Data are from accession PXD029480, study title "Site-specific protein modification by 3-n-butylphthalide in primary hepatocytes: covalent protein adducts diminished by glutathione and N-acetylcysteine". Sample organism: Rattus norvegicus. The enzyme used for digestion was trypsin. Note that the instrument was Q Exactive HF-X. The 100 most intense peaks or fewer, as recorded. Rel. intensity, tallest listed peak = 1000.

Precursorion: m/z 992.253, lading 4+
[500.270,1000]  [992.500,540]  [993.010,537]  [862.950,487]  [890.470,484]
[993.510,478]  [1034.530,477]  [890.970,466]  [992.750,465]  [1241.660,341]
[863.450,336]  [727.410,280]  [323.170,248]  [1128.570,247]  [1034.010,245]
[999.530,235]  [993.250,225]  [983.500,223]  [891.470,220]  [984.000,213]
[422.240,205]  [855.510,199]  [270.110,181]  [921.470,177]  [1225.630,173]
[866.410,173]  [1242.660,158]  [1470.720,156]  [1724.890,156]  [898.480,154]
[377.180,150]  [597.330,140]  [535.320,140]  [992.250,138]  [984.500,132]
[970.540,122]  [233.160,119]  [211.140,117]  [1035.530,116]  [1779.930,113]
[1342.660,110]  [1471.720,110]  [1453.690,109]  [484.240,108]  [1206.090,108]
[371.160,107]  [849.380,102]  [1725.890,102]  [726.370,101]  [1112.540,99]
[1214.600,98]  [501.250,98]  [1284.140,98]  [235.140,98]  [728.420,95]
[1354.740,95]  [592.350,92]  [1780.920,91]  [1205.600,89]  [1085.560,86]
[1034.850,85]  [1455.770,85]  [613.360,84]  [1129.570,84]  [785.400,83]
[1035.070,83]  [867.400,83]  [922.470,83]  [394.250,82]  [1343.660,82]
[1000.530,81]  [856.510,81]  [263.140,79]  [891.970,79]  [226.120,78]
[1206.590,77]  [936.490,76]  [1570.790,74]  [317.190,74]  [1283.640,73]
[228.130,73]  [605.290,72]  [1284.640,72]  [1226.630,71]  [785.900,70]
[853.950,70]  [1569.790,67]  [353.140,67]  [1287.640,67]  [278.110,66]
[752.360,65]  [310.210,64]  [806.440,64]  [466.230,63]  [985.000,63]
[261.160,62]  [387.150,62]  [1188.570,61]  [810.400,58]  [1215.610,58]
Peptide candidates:
1) VYNLDFNPPQVLGVDDITGEPLVQQEDDKPEALAAR, probability 99%
Mods: none
Intensity explained: 46%
Source protein: Adenylate kinase 4, mitochondrial (Ak4, Q9WUS0)
Measured neutral mass: 3964.983 Da
Assigned peaks: {"317.19": "y3", "727.41": "y7", "855.51": "y8", "970.54": "y9", "1085.56": "y10", "1214.60": "y11", "1342.66": "y12", "1470.72": "y13", "1569.79": "y14", "785.40": "y14++", "1779.93": "y16", "890.47": "y16++", "983.50": "y18++", "1034.01": "y19++", "1205.60": "y22++", "1283.64": "y24++", "263.14": "b2", "377.18": "b3", "605.29": "b5", "752.36": "b6", "866.41": "b7", "1188.57": "b10", "1287.64": "b11", "1453.69": "y13-NH3", "849.38": "b7-NH3", "235.14": "a2", "992.25": "precursor++++", "323.17": "int(PPQ)", "387.15": "int(GVDD)", "422.24": "int(PPQV)", "592.35": "int(PPQVLG)", "728.42": "y7 iso1", "785.90": "y14++ iso1", "856.51": "y8 iso1", "890.97": "y16++ iso1", "891.47": "y16++ iso2", "891.97": "y16++ iso3", "984.00": "y18++ iso1", "984.50": "y18++ iso2", "985.00": "y18++ iso3", "992.50": "precursor++++ iso1", "992.75": "precursor++++ iso2", "1215.61": "y11 iso1", "1284.14": "y24++ iso1", "1284.64": "y24++ iso2", "1343.66": "y12 iso1", "1471.72": "y13 iso1", "1570.79": "y14 iso1", "1780.92": "y16 iso1"}